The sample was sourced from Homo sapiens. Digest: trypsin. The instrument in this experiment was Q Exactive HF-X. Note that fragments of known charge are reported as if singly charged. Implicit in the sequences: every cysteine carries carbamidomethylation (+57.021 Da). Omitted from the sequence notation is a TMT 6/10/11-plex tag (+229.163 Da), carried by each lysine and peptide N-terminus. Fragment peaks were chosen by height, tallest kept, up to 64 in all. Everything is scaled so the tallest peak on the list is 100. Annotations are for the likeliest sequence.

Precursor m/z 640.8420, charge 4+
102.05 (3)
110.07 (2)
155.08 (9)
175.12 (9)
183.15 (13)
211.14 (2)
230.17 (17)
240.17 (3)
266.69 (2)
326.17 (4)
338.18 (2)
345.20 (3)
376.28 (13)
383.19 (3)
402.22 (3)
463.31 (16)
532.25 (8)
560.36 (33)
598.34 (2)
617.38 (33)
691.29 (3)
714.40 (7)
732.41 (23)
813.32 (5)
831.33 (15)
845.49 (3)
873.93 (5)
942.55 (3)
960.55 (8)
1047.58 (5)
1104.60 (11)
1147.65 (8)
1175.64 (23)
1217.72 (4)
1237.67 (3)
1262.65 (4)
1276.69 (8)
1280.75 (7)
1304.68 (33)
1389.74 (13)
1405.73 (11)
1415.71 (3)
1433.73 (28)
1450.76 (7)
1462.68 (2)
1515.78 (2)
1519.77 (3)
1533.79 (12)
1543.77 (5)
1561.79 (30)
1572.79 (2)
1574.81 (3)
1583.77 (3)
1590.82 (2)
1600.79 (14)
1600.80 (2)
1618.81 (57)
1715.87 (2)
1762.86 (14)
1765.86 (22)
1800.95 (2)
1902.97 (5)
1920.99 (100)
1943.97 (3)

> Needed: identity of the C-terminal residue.
That is lysine (K).

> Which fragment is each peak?
imm E: 102.05
internal-GP: 155.08
internal-PI-CO: 183.15
internal-PI: 211.14
tag ion: 230.17
internal-PID: 326.17
b1: 345.20
y1: 376.28
internal-GPID: 383.19
b2: 402.22
y2: 463.31
y3: 560.36
y4: 617.38
y5-H2O: 714.40
y5: 732.41
y6: 845.49
y7: 942.55
b5: 960.55
b6: 1047.58
b7: 1104.60
a8: 1147.65
b8: 1175.64
a9: 1276.69
b9: 1304.68
a10: 1405.73
b10-H2O: 1415.71
b10: 1433.73
a11: 1533.79
b11-H2O: 1543.77
b11: 1561.79
y14-NH3: 1583.77
a12: 1590.82
y14: 1600.80
b12: 1618.81
b13: 1715.87
b15: 1943.97

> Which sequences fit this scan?
DGSNKSGAEEQGPIDGPSK
Estimated probability: 99%

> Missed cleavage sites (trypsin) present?
The count is 1, after K5.